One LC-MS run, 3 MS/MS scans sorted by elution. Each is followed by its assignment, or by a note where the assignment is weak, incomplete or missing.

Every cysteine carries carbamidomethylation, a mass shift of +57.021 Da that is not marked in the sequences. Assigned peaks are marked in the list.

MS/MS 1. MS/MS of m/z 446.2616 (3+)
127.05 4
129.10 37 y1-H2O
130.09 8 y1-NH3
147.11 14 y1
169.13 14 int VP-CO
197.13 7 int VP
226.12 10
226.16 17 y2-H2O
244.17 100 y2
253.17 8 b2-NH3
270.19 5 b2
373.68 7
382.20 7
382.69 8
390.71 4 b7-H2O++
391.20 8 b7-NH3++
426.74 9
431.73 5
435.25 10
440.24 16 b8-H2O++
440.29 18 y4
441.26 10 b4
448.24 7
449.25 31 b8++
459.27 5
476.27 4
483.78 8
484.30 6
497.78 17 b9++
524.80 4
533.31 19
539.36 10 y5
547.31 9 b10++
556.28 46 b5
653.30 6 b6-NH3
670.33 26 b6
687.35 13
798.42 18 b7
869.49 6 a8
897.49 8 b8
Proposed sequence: LRGNN[Deamidated]NKVPVPK
Conf.: 0.90
Close rivals: n/a
PTMs: deamidation on N5
Calculated mass: 1335.7623 Da
Intensity explained: 78%
Bond coverage: 9 of 11
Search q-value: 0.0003
Organism: Pisum sativum
Order not fixed by the main ion series: L1-R2, G3-N4

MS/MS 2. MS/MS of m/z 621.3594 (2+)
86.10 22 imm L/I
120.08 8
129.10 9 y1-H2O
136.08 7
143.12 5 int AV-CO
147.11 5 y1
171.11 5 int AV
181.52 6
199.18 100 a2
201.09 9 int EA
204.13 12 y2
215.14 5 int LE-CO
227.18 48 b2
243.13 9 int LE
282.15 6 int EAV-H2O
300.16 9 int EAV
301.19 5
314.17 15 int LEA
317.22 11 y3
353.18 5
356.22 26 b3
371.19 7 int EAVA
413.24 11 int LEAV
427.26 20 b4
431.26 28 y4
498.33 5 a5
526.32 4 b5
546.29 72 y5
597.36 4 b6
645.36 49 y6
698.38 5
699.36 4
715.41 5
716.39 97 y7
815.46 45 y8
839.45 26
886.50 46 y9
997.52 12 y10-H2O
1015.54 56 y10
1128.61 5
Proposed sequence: LLEAVAVN[Deamidated]NLGK
Conf.: 0.95
Close rivals: n/a
PTMs: deamidation on N8
Calculated mass: 1240.7027 Da
Intensity explained: 91%
Bond coverage: 10 of 11
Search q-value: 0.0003
Order not fixed by the main ion series: none

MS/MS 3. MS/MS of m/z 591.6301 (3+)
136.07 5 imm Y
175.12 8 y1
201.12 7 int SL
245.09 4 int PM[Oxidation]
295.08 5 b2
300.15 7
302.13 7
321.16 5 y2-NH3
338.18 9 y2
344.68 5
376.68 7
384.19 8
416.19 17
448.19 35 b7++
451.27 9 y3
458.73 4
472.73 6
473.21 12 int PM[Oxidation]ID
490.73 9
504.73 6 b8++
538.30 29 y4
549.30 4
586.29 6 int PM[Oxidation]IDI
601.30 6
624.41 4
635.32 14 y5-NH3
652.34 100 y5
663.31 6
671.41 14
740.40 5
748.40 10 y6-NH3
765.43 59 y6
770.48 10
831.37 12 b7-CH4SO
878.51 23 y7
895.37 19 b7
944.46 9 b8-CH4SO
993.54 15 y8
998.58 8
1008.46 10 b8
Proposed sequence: M[Dioxidation]MKPM[Oxidation]IDILNSLYR
Conf.: 0.50
Close rivals: MM[Dioxidation]KPM[Oxidation]IDILNSLYR, probability 0.40

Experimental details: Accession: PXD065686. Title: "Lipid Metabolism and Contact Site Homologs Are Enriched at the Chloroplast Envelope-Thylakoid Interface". Source organism: Lathyrus oleraceus. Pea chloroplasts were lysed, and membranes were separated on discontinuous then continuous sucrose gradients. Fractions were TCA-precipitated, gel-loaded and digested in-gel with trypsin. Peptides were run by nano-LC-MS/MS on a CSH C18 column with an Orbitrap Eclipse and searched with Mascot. Conditions of this sample: material: chloroplast membrane fraction; extract: sucrose gradient membrane fraction, in-gel tryptic digest. Digested with trypsin. The experiment used Orbitrap Eclipse as its mass spectrometer.